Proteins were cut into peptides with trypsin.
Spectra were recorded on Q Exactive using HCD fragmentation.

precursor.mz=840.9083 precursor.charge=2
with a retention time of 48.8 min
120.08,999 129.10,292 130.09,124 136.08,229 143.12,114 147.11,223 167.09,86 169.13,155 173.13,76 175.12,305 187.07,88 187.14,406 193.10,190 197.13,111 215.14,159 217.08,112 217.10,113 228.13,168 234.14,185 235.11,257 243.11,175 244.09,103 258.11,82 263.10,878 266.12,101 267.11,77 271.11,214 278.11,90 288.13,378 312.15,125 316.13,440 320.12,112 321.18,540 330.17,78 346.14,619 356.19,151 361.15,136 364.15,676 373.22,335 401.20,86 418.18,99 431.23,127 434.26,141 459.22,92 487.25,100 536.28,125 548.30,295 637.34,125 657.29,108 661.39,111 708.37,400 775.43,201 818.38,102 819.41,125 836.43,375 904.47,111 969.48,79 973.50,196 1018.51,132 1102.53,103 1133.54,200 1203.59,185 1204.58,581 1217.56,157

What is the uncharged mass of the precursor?
Taking the proton mass 1.00728 off the m/z and then multiplying by 2 gives 1679.802 Da.

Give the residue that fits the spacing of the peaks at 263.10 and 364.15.
A gap of 101.05 fits threonine (T), residue mass 101.05.

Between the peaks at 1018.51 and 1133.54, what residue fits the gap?
Delta = 115.03; match: aspartate (D) (residue mass 115.03).

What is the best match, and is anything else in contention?
FDTIADNENLNISSK
Match confidence: secure

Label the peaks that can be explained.
y1 147.11, y2 234.14, y3 321.18, y4 434.26, y5 548.30, y6 661.39, y7 775.43, y8 904.47, y9 1018.51, y10 1133.54, y11 1204.58, b2 263.10, b3 364.15, y1-H2O 129.10, y1-NH3 130.09, b3-H2O 346.14, b4-H2O 459.22, a2 235.11, internal AD 187.07, internal TI-CO 187.14, internal TI-H2O 197.13, internal TI 215.14, internal DT 217.08, internal NL 228.13, internal NE 244.09, internal DTI-H2O 312.15, internal DTI 330.17, internal DTIA 401.20, imm. F 120.08